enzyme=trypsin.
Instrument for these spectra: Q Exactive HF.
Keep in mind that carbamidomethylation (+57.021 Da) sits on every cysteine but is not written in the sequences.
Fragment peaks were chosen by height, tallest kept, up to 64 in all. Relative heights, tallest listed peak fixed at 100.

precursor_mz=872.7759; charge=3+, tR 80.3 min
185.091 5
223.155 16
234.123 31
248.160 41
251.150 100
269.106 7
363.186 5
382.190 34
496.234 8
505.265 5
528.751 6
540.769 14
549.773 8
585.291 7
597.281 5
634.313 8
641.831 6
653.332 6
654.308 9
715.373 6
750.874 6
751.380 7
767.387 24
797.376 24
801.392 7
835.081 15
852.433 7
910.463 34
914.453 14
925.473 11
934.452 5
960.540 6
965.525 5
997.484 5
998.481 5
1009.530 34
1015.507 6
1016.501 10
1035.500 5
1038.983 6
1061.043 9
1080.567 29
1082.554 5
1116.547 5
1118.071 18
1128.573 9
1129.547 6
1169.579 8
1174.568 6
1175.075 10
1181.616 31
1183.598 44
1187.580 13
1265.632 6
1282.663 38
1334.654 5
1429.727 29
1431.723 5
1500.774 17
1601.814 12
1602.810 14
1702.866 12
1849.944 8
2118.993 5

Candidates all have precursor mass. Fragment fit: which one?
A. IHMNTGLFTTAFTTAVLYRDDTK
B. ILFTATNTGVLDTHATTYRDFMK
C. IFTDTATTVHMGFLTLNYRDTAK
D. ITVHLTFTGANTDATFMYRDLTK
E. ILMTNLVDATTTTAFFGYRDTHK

A: IHMNTGLFTTAFTTAVLYRDDTK. Matched fragment ions of the b and y series: 32 for A, 0 for B, 0 for C, 1 for D and 1 for E.

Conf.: very high, 99%
Peak identities:
248.160 → y2
363.186 → y3
634.313 → y5
797.376 → y6
910.463 → y7
1009.530 → y8
505.265 → y8++
1080.567 → y9
1181.616 → y10
1282.663 → y11
641.831 → y11++
1429.727 → y12
715.373 → y12++
1500.774 → y13
1601.814 → y14
1702.866 → y15
1849.944 → y16
925.473 → y16++
1061.043 → y19++
1118.071 → y20++
1183.598 → y21++
835.081 → y22+++
251.150 → b2
382.190 → b3
496.234 → b4
597.281 → b5
654.308 → b6
767.387 → b7
914.453 → b8
1015.507 → b9
1116.547 → b10
1187.580 → b11
1334.654 → b12
1265.632 → y11-NH3
1174.568 → y21-H2O++
1175.075 → y21-NH3++
997.484 → b9-H2O
998.481 → b9-NH3
549.773 → b10-H2O++
1169.579 → b11-H2O
585.291 → b11-H2O++
223.155 → a2
269.106 → int. HM
1602.810 → y14 iso1